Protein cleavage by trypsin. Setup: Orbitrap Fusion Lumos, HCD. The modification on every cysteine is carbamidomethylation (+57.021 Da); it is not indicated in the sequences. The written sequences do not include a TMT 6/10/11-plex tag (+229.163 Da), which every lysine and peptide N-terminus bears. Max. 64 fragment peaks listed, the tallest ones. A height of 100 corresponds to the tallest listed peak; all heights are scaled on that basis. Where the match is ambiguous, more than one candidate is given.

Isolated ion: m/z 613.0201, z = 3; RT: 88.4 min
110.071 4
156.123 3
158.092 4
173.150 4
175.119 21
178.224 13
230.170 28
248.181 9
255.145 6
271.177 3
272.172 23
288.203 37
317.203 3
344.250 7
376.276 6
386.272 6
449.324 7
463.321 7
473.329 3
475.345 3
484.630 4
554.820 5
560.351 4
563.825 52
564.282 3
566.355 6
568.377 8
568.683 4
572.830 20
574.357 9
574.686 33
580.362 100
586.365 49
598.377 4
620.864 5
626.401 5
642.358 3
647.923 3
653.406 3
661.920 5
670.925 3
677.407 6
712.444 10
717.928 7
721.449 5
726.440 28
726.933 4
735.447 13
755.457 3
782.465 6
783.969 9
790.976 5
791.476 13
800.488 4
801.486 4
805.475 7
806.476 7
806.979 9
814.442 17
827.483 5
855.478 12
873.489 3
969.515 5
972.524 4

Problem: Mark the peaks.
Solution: y1 +R = 175.119, y2 +L = 288.203, y8 = 814.442, b1 +R = 386.272, y1-NH3 = 158.092, y2-NH3 = 271.177, y6-H2O = 642.358, y10-H3PO4++ = 620.864, y11-H3PO4++ = 677.407, b3-H3PO4 = 568.377, b4-H3PO4++ = 463.321, b8-H3PO4++ = 626.401, b9-H3PO4++ = 661.920, b10-H3PO4++ = 726.440, precursor-H3PO4+++ = 580.362, whole tag = 230.170

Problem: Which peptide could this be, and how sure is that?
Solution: RLS(+79.97)KPGTAAELR (0.99)

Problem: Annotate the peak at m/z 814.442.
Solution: m/z 814.442 is due to y8, that is, the last 8 residues (PGTAAELR), charge 1+.

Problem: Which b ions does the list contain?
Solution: b1.